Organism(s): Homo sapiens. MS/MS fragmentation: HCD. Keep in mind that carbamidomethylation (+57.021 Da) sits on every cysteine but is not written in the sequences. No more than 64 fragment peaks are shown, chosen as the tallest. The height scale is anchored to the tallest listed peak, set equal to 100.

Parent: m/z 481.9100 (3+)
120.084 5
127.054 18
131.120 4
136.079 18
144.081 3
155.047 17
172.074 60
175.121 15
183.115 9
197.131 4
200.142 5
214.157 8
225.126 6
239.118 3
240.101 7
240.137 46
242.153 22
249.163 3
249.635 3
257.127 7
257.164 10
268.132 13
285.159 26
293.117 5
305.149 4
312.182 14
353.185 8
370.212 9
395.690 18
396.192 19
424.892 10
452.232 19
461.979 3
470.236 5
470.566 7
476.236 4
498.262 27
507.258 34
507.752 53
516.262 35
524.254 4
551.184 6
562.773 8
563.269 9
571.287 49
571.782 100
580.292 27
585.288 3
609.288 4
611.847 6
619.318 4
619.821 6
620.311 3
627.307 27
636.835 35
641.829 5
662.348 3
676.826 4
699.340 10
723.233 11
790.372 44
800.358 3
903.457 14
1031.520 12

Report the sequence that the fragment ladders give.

From precursor m/z 481.9100 and charge 3+, the neutral mass comes to 1442.708 Da.

The y-ion series, read from the C-terminus, with a start of 19.018 (water plus a proton):
y1 175.121: +156.103 = R
y2 312.182: +137.061 = H
y3 498.262: +186.080 = W
y4 627.307: +129.045 = E
y5 790.372: +163.065 = Y
y6 903.457: +113.085 = L/I
y7 1031.520: +128.063 = Q
Intact peptide (MH+) less the final y ion: 412.20 = a gap, left open

b ions: N-terminus first, starting mass one proton (1.007):
b2 172.074: +171.067 = possibly G + N
b3 285.159: +113.085 = L/I

b 285.159 plus y 1031.520 differs from the neutral mass plus two protons by 128.04 = Q

From these steps alone: <gap 171.067>LQQLYEWHR. Leu and Ile weigh the same, so both are written L.

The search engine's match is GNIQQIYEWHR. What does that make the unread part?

The gap of 171.067 is GN, calculated 171.064.
The whole peptide comes to 1442.705 Da, against 1442.708 measured.

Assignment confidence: 0.99
Peak identities: [(175.121, "y1"), (312.182, "y2"), (498.262, "y3"), (249.635, "y3++"), (627.307, "y4"), (790.372, "y5"), (395.690, "y5++"), (903.457, "y6"), (452.232, "y6++"), (1031.520, "y7"), (516.262, "y7++"), (580.292, "y8++"), (636.835, "y9++"), (424.892, "y9+++"), (172.074, "b2"), (285.159, "b3"), (305.149, "y4-H2O++"), (507.258, "y7-H2O++"), (507.752, "y7-NH3++"), (571.287, "y8-H2O++"), (571.782, "y8-NH3++"), (155.047, "b2-NH3"), (268.132, "b3-NH3"), (396.192, "b4-NH3"), (524.254, "b5-NH3"), (144.081, "a2"), (257.164, "a3"), (476.236, "precursor-NH3+++"), (214.157, "int IQ-CO"), (242.153, "int IQ"), (257.127, "int QQ"), (293.117, "int YE"), (370.212, "int IQQ"), (136.079, "imm(Y)")]